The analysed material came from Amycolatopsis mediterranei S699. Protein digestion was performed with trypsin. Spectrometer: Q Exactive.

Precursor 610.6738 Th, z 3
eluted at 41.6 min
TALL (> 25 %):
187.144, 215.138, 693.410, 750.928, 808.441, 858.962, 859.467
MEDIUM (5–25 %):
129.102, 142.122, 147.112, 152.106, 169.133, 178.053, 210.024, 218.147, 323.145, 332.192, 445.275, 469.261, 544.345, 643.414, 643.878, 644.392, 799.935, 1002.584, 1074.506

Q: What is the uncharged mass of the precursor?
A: The neutral mass is 1829.000 Da, from (m/z − 1.00728) × 3.

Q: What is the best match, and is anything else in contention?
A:
  LTDDVQRPYVVVLGGAK	99%

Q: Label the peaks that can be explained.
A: y1 = 147.112, y2 = 218.147, y4 = 332.192, y5 = 445.275, y6 = 544.345, y7 = 643.414, y10 = 1002.584, y12^2+ = 643.878, y13^2+ = 693.410, y14^2+ = 750.928, y15^2+ = 808.441, y16^2+ = 858.962, b2 = 215.138, y1-H2O = 129.102, y15-NH3^2+ = 799.935, a2 = 187.144, y16^2+ iso1 = 859.467

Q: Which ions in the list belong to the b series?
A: b2.

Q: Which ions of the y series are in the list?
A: y1, y2, y4, y5, y6, y7, y10, y12, y13, y14, y15 and y16.

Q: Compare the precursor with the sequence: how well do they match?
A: The theoretical m/z is 610.6755, which gives an error of -2.8 ppm.

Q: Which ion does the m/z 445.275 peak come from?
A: The annotation at m/z 445.275 is y5, which stands for the last 5 residues (LGGAK), charge 1+.